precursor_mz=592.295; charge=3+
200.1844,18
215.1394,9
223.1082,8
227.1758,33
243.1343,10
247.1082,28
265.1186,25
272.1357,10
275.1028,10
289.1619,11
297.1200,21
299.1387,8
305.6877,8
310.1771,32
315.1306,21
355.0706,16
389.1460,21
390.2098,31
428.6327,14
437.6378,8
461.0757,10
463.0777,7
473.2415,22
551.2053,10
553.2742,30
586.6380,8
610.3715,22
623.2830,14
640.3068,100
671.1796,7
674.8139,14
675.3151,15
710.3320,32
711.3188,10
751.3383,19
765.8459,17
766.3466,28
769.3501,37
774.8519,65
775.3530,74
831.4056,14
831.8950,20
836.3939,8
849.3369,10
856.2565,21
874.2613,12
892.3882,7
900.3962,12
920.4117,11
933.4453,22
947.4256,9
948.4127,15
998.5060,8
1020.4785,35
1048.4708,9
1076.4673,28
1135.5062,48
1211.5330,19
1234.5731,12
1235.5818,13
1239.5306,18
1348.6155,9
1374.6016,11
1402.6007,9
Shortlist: no peptide assigned
Neutral mass: 1773.863 Da

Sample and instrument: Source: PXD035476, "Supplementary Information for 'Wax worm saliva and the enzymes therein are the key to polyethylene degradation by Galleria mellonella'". In terms of species, the sample is from Galleria mellonella. Conditions of this sample: material: saliva; time: larva; medium: beeswax. Digestion was done with trypsin. The measurements were made on Q Exactive HF.